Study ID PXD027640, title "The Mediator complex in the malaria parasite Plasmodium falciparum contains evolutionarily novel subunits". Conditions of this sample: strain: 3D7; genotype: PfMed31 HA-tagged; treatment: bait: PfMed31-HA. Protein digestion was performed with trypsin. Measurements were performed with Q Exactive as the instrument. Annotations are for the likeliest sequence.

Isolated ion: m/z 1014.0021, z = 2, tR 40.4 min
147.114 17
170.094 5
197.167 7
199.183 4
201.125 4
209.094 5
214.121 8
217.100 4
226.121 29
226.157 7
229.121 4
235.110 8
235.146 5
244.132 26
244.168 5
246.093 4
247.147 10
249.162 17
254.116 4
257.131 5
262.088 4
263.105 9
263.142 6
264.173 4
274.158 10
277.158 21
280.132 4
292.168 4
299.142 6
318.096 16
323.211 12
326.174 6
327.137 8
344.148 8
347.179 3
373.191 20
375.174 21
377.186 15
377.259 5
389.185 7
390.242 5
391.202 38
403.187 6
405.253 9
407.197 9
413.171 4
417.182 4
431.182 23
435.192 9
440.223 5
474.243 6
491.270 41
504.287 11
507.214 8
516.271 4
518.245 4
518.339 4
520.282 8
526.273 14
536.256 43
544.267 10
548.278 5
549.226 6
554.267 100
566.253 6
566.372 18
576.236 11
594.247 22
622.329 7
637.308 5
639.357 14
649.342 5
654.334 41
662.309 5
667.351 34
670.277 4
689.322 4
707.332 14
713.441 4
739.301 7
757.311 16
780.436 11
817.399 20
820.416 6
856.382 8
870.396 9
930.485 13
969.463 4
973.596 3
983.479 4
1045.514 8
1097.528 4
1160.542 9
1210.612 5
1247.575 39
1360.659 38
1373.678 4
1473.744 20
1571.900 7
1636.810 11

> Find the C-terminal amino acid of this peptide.
The residue is lysine (K).

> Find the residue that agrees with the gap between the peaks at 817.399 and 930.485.
Subtraction gives 113.086, which matches the residue mass of leucine or isoleucine (L/I) (113.084).

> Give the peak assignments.
147.114 = y1+, 201.125 = int IS, 214.121 = int VN, 229.121 = int DL, 235.110 = a2+, 235.146 = int YV-CO, 244.132 = int DK, 246.093 = int NM, 249.162 = int YI-CO, 263.105 = b2+, 263.142 = int YV, 264.173 = int KY-CO, 277.158 = int YI, 292.168 = int KY, 299.142 = int YY-CO, 318.096 = int SDD, 327.137 = int YY, 344.148 = int DDL, 373.191 = b3-H2O+, 375.174 = y3-NH3+, 377.186 = int YVN, 390.242 = int YII, 391.202 = b3+, 405.253 = int KYI, 407.197 = int DKY, 431.182 = int ISDD, 440.223 = int LYY, 474.243 = y4-NH3+, 491.270 = y4+, 507.214 = int DDLY, 518.339 = int KYII, 520.282 = int DKYI, 526.273 = a4+, 536.256 = b4-H2O+, 554.267 = b4+, 637.308 = y5-NH3+, 639.357 = a5+, 649.342 = b5-H2O+, 654.334 = y5+, 667.351 = b5+, 780.436 = b6+, 817.399 = y6+, 930.485 = y7+, 1045.514 = y8+, 1097.528 = b9+, 1160.542 = y9+, 1210.612 = b10+, 1247.575 = y10+, 1360.659 = y11+, 1373.678 = b11+, 1473.744 = y12+, 1636.810 = y13+

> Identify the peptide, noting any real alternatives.
FDKYIISDDLYYVNMK
Confidence: 0.90